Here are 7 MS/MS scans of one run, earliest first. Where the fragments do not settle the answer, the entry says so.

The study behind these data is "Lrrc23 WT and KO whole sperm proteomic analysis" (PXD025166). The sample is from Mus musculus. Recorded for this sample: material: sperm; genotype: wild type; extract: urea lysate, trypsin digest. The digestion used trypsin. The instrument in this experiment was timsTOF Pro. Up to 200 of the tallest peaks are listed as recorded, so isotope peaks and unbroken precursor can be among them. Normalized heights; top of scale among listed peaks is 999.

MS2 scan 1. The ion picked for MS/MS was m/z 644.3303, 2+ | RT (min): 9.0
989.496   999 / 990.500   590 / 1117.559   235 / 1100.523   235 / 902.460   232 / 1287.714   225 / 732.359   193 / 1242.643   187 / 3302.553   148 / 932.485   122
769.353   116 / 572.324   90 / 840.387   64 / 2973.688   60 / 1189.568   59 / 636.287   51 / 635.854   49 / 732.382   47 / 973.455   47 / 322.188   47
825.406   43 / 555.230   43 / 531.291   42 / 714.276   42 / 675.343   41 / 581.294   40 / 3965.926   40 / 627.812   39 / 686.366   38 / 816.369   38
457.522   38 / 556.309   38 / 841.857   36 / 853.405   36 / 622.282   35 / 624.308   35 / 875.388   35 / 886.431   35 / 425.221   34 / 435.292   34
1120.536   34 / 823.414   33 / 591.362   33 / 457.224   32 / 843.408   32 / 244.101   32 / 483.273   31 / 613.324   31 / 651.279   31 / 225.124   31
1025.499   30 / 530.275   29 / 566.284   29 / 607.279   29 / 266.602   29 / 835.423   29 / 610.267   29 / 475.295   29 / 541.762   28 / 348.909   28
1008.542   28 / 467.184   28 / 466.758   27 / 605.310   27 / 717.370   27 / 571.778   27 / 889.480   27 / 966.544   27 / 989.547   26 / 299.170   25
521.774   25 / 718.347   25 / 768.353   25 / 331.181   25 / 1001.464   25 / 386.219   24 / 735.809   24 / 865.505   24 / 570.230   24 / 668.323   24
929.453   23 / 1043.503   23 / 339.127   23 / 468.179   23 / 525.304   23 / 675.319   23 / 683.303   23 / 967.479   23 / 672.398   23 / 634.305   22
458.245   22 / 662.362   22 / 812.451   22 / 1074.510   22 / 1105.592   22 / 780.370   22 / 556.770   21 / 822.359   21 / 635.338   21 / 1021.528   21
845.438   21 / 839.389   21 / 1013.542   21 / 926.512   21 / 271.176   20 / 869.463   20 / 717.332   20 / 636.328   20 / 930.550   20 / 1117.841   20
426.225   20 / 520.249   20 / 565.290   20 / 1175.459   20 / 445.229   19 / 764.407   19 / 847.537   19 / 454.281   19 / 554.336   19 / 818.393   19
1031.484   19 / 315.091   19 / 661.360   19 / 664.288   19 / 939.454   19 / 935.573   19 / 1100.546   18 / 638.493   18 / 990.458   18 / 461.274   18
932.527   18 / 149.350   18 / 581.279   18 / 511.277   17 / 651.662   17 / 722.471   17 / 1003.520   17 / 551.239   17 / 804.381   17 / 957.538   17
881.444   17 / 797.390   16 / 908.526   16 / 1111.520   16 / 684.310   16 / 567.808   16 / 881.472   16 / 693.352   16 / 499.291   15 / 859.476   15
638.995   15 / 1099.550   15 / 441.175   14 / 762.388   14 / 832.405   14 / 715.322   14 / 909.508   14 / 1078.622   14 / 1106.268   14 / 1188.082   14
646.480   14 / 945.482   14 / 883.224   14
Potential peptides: {"(+57.02)-LQSGIC(+57.02)HLFR": "probable, 85%"}
Theoretical neutral mass: 1286.6554 Da | Mass error: -7.2 ppm | Order not shown by the fragments: F9-R10
Ion assignments:
322.188	y2
572.324	y4
732.359	y5
845.438	y6
902.460	y7
989.496	y8
1117.559	y9
299.170	b2
556.309	b5
853.405	b7
715.322	y5-17
1099.550	y9-18
1100.523	y9-17
425.221	b4-18
271.176	a2
825.406	a7
635.338	parent-18^2+
426.225	b4-18 isotope
990.500	y8 isotope
1100.546	y9-18 isotope

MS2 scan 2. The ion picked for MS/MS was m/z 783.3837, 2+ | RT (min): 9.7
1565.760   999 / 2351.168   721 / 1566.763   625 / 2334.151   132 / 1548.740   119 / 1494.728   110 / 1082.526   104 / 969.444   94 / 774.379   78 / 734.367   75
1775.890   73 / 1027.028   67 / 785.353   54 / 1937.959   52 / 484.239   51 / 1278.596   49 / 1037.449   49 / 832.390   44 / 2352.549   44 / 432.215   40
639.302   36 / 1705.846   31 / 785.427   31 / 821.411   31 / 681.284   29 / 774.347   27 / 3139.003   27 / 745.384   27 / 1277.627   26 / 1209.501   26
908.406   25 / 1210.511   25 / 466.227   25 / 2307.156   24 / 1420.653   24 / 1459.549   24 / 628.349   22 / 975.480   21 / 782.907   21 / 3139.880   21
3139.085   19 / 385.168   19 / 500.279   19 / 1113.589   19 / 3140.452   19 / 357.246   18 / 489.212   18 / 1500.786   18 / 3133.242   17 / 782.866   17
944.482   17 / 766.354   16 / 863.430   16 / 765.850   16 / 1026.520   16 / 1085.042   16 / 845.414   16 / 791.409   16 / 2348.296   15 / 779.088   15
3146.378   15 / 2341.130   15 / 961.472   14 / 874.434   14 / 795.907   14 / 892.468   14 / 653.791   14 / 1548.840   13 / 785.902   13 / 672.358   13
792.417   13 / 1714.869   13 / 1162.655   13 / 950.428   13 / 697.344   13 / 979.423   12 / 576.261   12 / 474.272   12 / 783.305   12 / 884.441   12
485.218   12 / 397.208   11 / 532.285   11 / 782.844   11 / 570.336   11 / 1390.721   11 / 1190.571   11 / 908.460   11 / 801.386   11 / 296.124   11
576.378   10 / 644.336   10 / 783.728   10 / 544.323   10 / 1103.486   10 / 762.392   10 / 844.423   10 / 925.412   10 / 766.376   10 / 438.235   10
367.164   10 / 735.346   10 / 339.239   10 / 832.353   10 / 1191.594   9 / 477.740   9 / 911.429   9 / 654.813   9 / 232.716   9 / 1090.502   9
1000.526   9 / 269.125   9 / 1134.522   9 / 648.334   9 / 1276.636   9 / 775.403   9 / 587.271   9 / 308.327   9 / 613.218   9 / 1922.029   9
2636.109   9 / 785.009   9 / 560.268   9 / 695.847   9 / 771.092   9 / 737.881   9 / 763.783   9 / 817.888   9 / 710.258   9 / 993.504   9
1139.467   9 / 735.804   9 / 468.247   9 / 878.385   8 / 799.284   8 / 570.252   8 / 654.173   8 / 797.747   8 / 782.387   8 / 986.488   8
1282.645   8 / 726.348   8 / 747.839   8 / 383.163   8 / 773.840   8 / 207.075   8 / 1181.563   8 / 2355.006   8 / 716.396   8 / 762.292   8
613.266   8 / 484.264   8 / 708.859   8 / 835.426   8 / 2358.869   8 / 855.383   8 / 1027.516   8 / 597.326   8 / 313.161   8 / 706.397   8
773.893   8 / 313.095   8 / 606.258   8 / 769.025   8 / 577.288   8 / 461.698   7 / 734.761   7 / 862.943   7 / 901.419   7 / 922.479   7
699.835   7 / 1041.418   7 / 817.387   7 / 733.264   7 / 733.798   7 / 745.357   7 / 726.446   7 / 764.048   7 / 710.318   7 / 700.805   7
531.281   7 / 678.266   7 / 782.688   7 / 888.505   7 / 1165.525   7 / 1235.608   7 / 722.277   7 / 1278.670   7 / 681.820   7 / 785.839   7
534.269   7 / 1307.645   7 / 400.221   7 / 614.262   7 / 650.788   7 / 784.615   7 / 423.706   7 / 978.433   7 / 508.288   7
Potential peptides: {"APDTVIHC(+57.02)EGEPIK": "probable, 90%"}
Theoretical neutral mass: 1564.7555 Da | Mass error: -1.7 ppm | Order not shown by the fragments: P2-D3, E9-E11
Ion assignments:
357.246	y3
672.358	y6
832.390	y7
969.444	y8
485.218	y8^2+
1082.526	y9
1282.645	y11
1494.728	y13
385.168	b4
484.239	b5
597.326	b6
734.367	b7
1209.501	b11
653.791	b12^2+
710.318	b13^2+
339.239	y3-18
367.164	b4-18
466.227	b5-18
774.379	parent-18^2+
1565.760	parent
1210.511	b11 isotope
1566.763	parent isotope

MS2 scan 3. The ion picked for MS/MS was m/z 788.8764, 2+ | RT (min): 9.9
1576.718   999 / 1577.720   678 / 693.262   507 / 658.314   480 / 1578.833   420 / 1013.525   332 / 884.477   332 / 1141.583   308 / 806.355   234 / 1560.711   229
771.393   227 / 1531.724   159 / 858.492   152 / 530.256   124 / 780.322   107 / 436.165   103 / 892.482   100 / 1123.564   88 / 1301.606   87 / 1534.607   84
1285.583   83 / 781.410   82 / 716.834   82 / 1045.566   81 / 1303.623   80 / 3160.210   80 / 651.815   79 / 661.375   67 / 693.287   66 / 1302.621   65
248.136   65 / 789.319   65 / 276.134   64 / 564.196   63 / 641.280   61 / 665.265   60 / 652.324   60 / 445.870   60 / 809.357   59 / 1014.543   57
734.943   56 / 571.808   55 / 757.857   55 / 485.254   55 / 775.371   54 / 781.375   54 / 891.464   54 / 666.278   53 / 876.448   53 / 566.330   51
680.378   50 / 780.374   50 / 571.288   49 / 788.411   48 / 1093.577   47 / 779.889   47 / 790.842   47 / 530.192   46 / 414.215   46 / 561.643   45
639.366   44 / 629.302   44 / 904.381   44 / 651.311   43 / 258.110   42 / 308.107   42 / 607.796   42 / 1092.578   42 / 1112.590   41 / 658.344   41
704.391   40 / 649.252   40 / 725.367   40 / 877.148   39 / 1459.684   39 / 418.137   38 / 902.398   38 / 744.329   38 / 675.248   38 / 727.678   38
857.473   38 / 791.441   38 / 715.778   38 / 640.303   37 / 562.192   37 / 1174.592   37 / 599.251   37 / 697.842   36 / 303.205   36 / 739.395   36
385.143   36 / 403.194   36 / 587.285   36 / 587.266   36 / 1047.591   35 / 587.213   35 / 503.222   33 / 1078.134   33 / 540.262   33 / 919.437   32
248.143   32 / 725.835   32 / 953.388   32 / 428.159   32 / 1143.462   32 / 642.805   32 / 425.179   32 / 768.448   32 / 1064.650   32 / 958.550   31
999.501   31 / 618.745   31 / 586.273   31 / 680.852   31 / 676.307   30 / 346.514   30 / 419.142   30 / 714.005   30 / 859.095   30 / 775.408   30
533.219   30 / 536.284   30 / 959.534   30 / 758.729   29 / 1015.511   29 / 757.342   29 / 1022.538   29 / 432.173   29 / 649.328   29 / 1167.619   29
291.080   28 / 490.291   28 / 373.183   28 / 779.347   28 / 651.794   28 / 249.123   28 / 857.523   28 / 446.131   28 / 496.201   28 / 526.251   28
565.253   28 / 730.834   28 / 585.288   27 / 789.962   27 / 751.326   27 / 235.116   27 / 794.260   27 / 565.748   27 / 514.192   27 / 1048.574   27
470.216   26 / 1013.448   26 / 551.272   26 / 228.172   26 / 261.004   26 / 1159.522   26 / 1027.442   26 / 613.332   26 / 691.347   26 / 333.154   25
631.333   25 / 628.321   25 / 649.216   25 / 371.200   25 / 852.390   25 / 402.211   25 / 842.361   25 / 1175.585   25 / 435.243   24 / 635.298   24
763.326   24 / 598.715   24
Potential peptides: {"(+57.02)-AFC(+57.02)QELLQEEPR": "likely, 70%"}
Ion assignments:
530.256	y4
658.314	y5
771.393	y6
884.477	y7
1013.525	y8
1141.583	y9
571.288	y9^2+
1301.606	y10
651.311	y10^2+
276.134	b2
436.165	b3
693.262	b5
806.355	b6
919.437	b7
640.303	y5-18
641.280	y5-17
1123.564	y9-18
642.805	y10-17^2+
675.248	b5-18
902.398	b7-17
1159.522	b9-17
248.136	a2
418.137	int C(+57.02)QE
1302.621	y10 isotope
1303.623	y10 2nd isotope

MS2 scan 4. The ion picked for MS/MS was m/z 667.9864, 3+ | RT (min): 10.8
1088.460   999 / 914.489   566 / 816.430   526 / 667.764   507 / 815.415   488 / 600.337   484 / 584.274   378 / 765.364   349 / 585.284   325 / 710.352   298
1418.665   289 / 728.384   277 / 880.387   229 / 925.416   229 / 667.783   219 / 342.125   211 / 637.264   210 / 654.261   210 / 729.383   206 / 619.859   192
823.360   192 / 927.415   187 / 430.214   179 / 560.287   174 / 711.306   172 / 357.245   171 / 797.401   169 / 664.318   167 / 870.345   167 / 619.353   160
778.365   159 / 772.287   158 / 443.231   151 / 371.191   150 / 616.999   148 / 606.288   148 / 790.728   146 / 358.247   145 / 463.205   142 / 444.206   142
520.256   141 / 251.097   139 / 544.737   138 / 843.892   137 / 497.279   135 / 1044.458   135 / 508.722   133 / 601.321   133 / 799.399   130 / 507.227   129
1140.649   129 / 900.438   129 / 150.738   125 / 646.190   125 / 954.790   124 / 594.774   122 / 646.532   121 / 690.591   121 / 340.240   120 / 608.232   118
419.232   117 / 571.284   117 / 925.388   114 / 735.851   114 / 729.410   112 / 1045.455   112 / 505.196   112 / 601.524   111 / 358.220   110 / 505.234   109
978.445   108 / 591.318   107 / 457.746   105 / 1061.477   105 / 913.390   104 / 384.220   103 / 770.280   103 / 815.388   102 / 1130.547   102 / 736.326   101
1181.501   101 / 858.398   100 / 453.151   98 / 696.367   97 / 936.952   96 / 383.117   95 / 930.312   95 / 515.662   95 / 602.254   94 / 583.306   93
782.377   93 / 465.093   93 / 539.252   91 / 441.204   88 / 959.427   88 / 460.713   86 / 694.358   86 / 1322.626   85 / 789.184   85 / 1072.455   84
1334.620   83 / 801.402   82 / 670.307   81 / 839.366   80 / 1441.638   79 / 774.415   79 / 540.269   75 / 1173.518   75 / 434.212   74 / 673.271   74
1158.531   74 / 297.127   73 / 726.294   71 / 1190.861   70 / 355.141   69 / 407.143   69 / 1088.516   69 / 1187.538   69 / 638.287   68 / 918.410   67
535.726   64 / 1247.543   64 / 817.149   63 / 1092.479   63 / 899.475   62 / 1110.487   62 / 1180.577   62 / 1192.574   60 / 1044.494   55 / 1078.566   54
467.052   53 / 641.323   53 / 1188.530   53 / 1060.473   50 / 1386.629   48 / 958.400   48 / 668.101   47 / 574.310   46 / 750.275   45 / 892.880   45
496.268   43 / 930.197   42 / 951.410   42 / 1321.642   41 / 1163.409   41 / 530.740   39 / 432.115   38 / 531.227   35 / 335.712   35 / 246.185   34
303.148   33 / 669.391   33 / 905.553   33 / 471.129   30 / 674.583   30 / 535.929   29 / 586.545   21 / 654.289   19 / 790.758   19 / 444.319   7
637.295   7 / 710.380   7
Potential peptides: {"(+57.02)-FLEHPEDYVSQNEPLK": "possible, 55%", "FLE(+57.02)HPEDYVSQNEPLK": "unlikely, 10%"}
Ion assignments (first sequence):
357.245	y3
600.337	y5
728.384	y6
815.415	y7
914.489	y8
457.746	y8^2+
1192.574	y10
1418.665	y12
778.365	y13^2+
584.274	b4
925.416	b7
463.205	b7^2+
1088.460	b8
544.737	b8^2+
1187.538	b9
823.360	b13^2+
583.306	y5-17
710.380	y6-18
797.401	y7-18
535.726	b8-18^2+
419.232	a3
342.125	int PED
729.383	y6 isotope

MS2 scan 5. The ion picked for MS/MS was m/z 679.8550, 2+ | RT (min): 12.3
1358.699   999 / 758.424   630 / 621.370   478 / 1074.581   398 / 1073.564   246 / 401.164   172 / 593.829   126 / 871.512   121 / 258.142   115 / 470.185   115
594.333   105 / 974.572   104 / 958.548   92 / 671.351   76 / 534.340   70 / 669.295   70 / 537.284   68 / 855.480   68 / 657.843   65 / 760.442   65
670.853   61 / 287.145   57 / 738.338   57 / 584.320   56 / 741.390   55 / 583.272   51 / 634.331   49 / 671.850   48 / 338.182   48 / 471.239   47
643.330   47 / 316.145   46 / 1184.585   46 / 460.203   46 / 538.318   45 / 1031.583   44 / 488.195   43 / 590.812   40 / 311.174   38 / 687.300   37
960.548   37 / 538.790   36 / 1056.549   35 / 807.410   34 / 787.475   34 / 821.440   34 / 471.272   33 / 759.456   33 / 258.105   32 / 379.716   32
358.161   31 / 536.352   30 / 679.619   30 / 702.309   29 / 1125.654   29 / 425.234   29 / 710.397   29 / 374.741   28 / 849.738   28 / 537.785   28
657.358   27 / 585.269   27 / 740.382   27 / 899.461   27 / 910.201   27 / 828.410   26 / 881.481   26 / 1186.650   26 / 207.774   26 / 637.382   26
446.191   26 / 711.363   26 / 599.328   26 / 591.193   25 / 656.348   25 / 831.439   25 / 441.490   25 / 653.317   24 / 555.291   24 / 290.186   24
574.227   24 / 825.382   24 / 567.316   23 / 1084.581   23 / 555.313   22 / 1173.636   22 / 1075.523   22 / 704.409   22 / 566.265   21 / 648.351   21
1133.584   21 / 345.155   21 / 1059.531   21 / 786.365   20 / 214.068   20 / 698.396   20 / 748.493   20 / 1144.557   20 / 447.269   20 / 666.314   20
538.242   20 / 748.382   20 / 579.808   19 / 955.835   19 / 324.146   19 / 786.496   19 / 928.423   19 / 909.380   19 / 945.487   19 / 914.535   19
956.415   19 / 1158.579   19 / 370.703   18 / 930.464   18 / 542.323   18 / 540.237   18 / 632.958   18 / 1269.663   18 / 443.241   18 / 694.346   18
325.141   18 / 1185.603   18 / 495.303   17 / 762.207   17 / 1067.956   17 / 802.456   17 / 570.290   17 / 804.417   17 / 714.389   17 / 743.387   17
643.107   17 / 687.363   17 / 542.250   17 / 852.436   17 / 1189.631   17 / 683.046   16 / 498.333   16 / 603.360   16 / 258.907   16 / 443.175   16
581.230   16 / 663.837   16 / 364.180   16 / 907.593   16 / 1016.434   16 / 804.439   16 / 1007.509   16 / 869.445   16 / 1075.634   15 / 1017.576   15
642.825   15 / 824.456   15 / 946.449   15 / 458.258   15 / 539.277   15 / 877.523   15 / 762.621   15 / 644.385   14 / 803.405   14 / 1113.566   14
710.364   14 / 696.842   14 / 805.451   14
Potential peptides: {"(+57.02)-DLDSLHSFVLR": "possible, 50%", "D(+57.02)LDSLHSFVLR": "possible, 40%"}
Ion assignments (first sequence):
534.340	y4
621.370	y5
758.424	y6
379.716	y6^2+
871.512	y7
958.548	y8
1073.564	y9
537.284	y9^2+
1186.650	y10
593.829	y10^2+
401.164	b3
488.195	b4
738.338	b6
1184.585	b10
603.360	y5-18
741.390	y6-17
1056.549	y9-17
470.185	b4-18
583.272	b5-18
258.142	a2
460.203	a4
670.853	parent-18^2+
1358.699	parent
338.182	int SLH
537.785	y9^2+ isotope
594.333	y10^2+ isotope
671.351	parent-18^2+ isotope
671.850	parent-18^2+ 2nd isotope

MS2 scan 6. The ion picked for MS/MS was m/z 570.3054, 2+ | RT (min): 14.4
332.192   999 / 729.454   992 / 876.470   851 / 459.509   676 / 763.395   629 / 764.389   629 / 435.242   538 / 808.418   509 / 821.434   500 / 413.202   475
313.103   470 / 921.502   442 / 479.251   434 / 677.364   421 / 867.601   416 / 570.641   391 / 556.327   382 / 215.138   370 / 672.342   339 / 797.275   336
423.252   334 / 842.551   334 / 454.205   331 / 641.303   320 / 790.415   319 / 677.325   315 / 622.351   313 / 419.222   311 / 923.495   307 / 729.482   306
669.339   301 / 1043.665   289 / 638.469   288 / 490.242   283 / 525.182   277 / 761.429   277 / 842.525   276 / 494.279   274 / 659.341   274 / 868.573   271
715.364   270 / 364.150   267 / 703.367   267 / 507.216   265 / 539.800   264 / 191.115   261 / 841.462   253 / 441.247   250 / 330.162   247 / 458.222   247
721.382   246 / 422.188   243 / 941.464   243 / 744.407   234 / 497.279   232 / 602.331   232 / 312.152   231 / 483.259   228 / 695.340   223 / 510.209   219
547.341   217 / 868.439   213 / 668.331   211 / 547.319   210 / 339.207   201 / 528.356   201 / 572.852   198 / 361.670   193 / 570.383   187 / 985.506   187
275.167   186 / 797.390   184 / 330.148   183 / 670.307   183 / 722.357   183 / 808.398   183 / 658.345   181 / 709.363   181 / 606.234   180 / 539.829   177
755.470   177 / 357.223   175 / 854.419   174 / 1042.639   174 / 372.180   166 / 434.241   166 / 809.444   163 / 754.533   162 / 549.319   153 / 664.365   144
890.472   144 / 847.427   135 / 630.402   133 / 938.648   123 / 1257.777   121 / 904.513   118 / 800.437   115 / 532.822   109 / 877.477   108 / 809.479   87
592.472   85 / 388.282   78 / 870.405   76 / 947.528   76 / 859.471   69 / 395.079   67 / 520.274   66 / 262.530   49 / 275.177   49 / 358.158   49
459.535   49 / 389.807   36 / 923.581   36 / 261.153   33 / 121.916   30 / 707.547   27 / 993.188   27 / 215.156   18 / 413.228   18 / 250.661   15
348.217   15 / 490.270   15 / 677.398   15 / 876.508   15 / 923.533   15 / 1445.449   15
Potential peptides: {"FAISELFAKN": "possible, 45%"}
Ion assignments:
261.153	y2
479.251	y4
721.382	y6
921.502	y8
332.192	b3
419.222	b4
808.418	b7
703.367	y6-18
790.415	b7-18
191.115	a2

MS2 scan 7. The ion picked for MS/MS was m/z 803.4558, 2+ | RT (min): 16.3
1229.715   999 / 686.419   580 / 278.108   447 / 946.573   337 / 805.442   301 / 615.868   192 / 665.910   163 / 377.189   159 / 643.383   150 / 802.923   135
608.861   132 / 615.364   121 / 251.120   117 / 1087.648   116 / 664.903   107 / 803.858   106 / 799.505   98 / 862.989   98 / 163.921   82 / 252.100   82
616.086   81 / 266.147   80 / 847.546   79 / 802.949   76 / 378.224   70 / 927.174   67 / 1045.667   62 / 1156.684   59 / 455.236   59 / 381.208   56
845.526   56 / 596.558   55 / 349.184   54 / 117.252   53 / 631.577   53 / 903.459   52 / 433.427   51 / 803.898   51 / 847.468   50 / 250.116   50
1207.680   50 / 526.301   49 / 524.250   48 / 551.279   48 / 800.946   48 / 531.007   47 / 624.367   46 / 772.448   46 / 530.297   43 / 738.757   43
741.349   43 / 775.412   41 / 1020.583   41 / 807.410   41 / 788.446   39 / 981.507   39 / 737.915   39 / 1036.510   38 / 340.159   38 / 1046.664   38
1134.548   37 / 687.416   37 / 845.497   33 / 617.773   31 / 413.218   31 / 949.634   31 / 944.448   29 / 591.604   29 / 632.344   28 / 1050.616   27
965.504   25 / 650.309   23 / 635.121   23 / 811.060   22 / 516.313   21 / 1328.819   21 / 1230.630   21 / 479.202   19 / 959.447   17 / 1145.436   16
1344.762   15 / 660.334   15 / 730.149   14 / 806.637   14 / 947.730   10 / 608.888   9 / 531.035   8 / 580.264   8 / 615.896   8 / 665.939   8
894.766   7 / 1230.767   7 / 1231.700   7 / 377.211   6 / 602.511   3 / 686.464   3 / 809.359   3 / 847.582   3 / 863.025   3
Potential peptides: {"(+57.02)-GYVPSVFIPISTIR": "unlikely, 35%"}
Ion assignments:
686.419	y6
799.505	y7
946.573	y8
1229.715	y11
615.364	y11^2+
1328.819	y12
664.903	y12^2+
278.108	b2
377.189	b3
660.334	b6
807.410	b7
737.915	y13-17^2+
250.116	a2
349.184	a3
632.344	a6